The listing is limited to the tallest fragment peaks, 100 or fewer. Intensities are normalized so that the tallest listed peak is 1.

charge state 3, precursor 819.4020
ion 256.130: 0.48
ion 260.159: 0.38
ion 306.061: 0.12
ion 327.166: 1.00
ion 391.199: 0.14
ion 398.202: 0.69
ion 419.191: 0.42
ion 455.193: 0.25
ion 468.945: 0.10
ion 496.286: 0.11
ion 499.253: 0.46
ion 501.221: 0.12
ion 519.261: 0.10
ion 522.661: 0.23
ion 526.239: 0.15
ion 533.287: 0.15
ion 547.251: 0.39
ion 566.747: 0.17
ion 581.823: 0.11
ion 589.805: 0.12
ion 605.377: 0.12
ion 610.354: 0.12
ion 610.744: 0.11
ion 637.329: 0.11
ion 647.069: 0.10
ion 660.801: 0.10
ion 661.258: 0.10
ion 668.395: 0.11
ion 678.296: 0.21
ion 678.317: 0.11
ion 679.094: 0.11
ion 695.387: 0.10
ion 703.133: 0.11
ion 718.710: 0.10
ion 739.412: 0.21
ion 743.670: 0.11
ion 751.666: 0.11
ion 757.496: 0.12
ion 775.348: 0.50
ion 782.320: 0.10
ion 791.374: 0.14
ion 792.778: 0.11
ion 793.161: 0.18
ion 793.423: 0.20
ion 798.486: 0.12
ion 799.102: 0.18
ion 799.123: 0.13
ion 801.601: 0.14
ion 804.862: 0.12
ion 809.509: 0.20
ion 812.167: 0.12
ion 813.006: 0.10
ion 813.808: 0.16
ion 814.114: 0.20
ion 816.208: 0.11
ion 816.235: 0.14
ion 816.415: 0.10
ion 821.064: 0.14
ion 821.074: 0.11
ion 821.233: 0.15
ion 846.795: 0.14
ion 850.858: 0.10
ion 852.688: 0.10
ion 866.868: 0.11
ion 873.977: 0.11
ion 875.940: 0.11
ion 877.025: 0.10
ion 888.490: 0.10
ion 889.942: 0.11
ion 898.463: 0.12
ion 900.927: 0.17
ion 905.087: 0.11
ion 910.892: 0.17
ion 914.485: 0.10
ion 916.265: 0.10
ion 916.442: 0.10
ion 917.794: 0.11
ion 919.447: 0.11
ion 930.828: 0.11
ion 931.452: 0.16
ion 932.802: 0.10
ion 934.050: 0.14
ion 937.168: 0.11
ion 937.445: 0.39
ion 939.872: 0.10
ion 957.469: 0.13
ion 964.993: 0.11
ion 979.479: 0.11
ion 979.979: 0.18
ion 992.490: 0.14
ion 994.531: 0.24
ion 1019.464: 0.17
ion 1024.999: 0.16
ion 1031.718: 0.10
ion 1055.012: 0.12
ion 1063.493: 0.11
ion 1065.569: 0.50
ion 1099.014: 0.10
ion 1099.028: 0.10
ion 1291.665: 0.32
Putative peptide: [Acetyl]-AAAAATPRLEAPEPMPSYAQMLQ (99%)
Molecular formula: C107H170N28O34S2
Monoisotopic mass: 2455.1876 Da
Error: -1.4 ppm
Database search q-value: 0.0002
Protein: Ceramide synthase 1 (Cers1, P27545)
Residues whose order the peaks leave open: A1-A3, P7-E10, P14-M15, P16-A19, L22-Q23
Fragment assignments: 260.159 -> y2, 391.199 -> y3, 519.261 -> y4, 937.445 -> y8, 979.479 -> y17++, 256.130 -> b3, 327.166 -> b4, 398.202 -> b5, 499.253 -> b6, 994.531 -> b10, 1065.569 -> b11, 533.287 -> b11++, 581.823 -> b12++, 1291.665 -> b13, 1099.028 -> b21++, 919.447 -> y8-H2O, 637.329 -> b13-H2O++, 1024.999 -> b20-NH3++, 419.191 -> internal-PSYA, 455.193 -> internal-PEPM, 496.286 -> internal-PRLE, 547.251 -> internal-PSYAQ, 678.296 -> internal-PSYAQM, 979.979 -> y17++ isotope

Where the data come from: Sampled organism(s): Mus musculus. Conditions of this sample: material: cerebellum; extract: endogenous peptide extract. Enzyme field: none; sample not digested. The mass spectrometer was timsTOF HT.